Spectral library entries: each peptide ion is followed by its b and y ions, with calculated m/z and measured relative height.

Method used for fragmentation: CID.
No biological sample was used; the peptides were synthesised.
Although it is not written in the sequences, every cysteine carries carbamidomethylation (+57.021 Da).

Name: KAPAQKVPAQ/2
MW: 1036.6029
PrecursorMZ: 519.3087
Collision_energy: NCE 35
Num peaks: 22
200.139 10 b2
218.114 3 y2
297.192 5 b3
315.166 23 y3
362.229 4 b7^2+
368.229 2 b4
371.216 4 y7^2+
410.756 8 b8^2+
414.235 7 y4
419.743 100 y8^2+
446.274 15 b9^2+
455.261 57 y9^2+
496.288 10 b5
542.330 6 y5
624.383 6 b6
670.388 10 y6
723.451 25 b7
741.425 8 y7
820.504 2 b8
838.478 42 y8
891.541 10 b9
909.515 18 y9

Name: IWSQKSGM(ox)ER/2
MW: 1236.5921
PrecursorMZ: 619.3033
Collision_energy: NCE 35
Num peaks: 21
300.171 38 b2
304.162 2 y2
362.176 5 y6^2+
387.203 8 b3
426.206 2 y7^2+
451.197 2 y3
469.722 100 y8^2+
508.218 24 y4
515.261 8 b4
532.247 4 b9^2+
562.761 54 y9^2+
595.250 86 y5
643.356 6 b5
723.345 45 y6
730.388 11 b6
787.410 5 b7
851.404 25 y7
934.445 2 b8
938.436 95 y8
1063.488 5 b9
1124.515 1 y9

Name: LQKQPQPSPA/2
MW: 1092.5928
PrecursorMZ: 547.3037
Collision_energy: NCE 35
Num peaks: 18
187.108 20 y2
242.150 25 b2
370.245 4 b3
371.193 23 y4
410.737 3 b7^2+
454.253 8 b8^2+
490.762 12 y9^2+
498.303 37 b4
499.251 22 y5
502.780 15 b9^2+
595.356 5 b5
596.304 29 y6
723.415 30 b6
724.362 24 y7
820.468 3 b7
852.457 100 y8
907.500 26 b8
980.516 1 y9

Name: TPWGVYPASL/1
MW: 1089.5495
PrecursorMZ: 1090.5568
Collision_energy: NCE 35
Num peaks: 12
385.187 1 b3
387.224 21 y4
442.208 6 b4
541.277 22 b5
550.287 39 y5
704.340 100 b6
706.377 5 y7
801.393 4 b7
872.430 21 b8
892.456 31 y8
959.462 27 b9
989.509 5 y9

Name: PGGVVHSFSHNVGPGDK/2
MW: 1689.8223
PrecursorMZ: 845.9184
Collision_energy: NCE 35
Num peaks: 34
311.171 12 b4
410.240 10 b5
416.214 13 y4
473.235 27 y5
503.249 2 b10^2+
529.257 4 y10^2+
547.299 22 b6
560.270 4 b11^2+
572.304 13 y6
609.804 7 b12^2+
634.331 9 b7
638.315 8 b13^2+
641.302 9 y12^2+
686.347 16 y7
686.841 4 b14^2+
690.836 14 y13^2+
715.352 10 b15^2+
740.371 2 y14^2+
768.881 10 y15^2+
772.866 100 b16^2+
781.399 35 b8
797.392 13 y16^2+
823.406 16 y8
868.431 8 b9
910.438 19 y9
1005.490 15 b10
1057.506 21 y10
1119.533 18 b11
1144.538 39 y11
1218.601 44 b12
1275.623 20 b13
1281.597 37 y12
1380.666 10 y13
1544.724 2 b16

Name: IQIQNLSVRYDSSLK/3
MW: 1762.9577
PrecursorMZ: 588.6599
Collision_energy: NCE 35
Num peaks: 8
242.150 8 b2
355.234 1 b3
434.261 2 y4
527.780 2 y9^2+
641.344 5 y11^2+
705.373 19 y12^2+
761.915 100 y13^2+
825.944 8 y14^2+

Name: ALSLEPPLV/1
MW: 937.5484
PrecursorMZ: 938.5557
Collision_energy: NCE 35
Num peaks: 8
328.223 4 y3
425.276 100 y4
554.318 3 y5
611.340 5 b6
667.403 2 y6
708.393 2 b7
754.435 5 y7
821.477 41 b8

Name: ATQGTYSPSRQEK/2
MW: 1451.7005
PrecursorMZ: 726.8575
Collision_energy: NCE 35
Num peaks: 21
276.155 4 y2
358.172 7 b4
372.704 4 y6^2+
404.214 7 y3
497.751 4 y8^2+
548.275 11 y9^2+
560.315 11 y4
589.283 4 b11^2+
622.283 7 b6
640.815 37 y11^2+
647.347 11 y5
653.805 26 b12^2+
691.339 33 y12^2+
709.315 100 b7
744.400 59 y6
831.432 67 y7
994.495 41 y8
1049.501 15 b10
1095.543 11 y9
1152.564 22 y10
1306.602 19 b12

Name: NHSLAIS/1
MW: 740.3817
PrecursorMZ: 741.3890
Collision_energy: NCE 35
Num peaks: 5
252.109 5 b2
339.141 3 b3
452.225 7 b4
523.262 32 b5
636.346 100 b6

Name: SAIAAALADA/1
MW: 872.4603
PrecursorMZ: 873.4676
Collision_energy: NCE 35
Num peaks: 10
414.235 3 b5
460.240 3 y5
485.272 22 b6
531.277 4 y6
598.356 52 b7
602.314 4 y7
669.393 96 b8
715.398 4 y8
784.420 100 b9
786.436 2 y9

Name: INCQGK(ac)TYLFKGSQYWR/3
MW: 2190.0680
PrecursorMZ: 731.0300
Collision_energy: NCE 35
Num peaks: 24
228.134 3 b2
388.165 5 b3
462.738 6 y7^2+
516.224 2 b4
524.262 2 y3
536.272 6 y8^2+
573.245 1 b5
592.814 8 y9^2+
652.320 1 y4
674.346 6 y10^2+
724.870 8 y11^2+
739.352 1 y5
796.374 12 y6
809.922 9 y12^2+
838.433 58 y13^2+
844.398 1 b7
902.462 42 y14^2+
924.469 2 y7
982.478 100 y15^2+
1007.461 2 b8
1039.499 14 y16^2+
1071.537 2 y8
1120.546 1 b9
1267.614 1 b10

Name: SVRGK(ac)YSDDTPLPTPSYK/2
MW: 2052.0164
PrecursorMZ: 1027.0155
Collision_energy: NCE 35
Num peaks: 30
310.176 1 y2
343.209 1 b3
397.208 2 y3
494.261 38 y4
570.336 2 b5
595.309 2 y5
692.361 40 y6
733.399 4 b6
780.389 2 b14^2+
805.445 4 y7
820.431 3 b7
902.498 24 y8
933.965 4 y16^2+
935.458 48 b8
953.963 5 b17^2+
983.499 3 y17^2+
1003.546 71 y9
1050.485 100 b9
1118.573 30 y10
1151.533 23 b10
1233.600 4 y11
1248.585 1 b11
1320.632 6 y12
1361.670 93 b12
1458.722 2 b13
1483.695 4 y13
1559.770 37 b14
1710.822 5 y15
1743.855 3 b16
1906.918 2 b17

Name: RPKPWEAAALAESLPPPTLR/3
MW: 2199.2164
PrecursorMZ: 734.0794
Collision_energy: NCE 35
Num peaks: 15
340.708 4 y6^2+
560.817 2 b10^2+
583.356 2 y5
596.335 2 b11^2+
597.348 2 y11^2+
660.857 7 b12^2+
680.409 72 y6
704.373 12 b13^2+
760.915 100 b14^2+
793.493 3 y7
794.431 2 b6
809.441 3 b15^2+
880.525 2 y8
1009.568 2 y9
1013.560 2 b19^2+

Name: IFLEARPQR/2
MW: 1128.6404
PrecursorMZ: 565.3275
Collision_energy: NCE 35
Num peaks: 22
175.119 19 y1
261.160 41 b2
278.669 7 y4^2+
303.178 3 y2
314.188 100 y5^2+
365.716 2 b6^2+
374.244 9 b3
378.709 5 y6^2+
400.230 7 y3
414.242 3 b7^2+
435.251 23 y7^2+
478.272 4 b8^2+
503.286 15 b4
508.785 23 y8^2+
556.331 100 y4
574.324 2 b5
627.369 23 y5
730.425 2 b6
756.411 7 y6
827.477 3 b7
869.495 6 y7
955.536 32 b8